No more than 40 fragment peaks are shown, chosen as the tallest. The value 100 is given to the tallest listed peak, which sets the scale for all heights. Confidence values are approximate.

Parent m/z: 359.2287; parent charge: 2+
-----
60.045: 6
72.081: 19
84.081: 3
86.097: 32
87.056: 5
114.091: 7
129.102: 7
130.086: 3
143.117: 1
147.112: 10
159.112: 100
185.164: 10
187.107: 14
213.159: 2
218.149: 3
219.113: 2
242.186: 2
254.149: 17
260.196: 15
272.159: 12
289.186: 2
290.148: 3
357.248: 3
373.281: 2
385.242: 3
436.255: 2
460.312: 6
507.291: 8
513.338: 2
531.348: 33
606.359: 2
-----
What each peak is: 147.11 = y(1) | 260.20 = y(2) | 373.28 = y(3) | 460.31 = y(4) | 531.35 = y(5) | 187.11 = b(2) | 129.10 = y(1)-H2O | 130.09 = y(1)-NH3 | 242.19 = y(2)-H2O | 513.34 = y(5)-H2O | 60.05 = a(1) | 159.11 = a(2) | 254.15 = int. ASI-H2O | 272.16 = int. ASI | 385.24 = int. ASII | 72.08 = imm V | 84.08 = imm K-NH3 | 86.10 = imm L/I
Ranking:
#1 SVASIIK, confident
Mods: none
Formula: C32H60N8O10
Monoisotopic mass: 716.4432 Da
Precursor mass error: -0.5 ppm
Order not shown by the fragments: S1-V2
Likely interfering peptide: LVAFAAK, 2+, precursor 360.23. Ions: 213.16 = b(2) | 218.15 = y(2) | 289.19 = y(3) | 436.26 = y(4) | 507.29 = y(5) | 606.36 = y(6)

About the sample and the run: Taxonomy: Saccharomyces cerevisiae. Experimental condition: material: whole cell lysate, affinity pulldown eluate; medium: YPD; time: mid-exponential phase. Peptides were generated by digestion with trypsin. The measurements were made on Q Exactive.